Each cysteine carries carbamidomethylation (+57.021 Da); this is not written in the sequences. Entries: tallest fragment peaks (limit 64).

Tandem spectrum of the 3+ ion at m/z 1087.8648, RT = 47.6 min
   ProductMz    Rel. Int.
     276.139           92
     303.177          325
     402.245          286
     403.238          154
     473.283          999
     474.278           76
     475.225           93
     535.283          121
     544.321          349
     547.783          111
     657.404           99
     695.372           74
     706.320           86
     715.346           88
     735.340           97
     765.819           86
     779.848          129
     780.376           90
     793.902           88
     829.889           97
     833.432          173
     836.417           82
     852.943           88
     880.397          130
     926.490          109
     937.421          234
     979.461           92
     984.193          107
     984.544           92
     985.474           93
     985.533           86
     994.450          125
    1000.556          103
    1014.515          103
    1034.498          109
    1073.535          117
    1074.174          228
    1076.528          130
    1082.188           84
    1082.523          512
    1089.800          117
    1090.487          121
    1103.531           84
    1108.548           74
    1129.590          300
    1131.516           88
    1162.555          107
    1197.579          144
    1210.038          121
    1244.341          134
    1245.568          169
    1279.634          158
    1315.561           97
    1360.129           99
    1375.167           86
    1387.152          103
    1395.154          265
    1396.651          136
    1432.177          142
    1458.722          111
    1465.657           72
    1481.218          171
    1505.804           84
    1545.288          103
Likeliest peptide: none found

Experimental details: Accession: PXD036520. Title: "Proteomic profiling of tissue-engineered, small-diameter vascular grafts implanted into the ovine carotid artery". Species sampled: Ovis aries. The digestion used trypsin. Analysis was carried out on timsTOF Pro.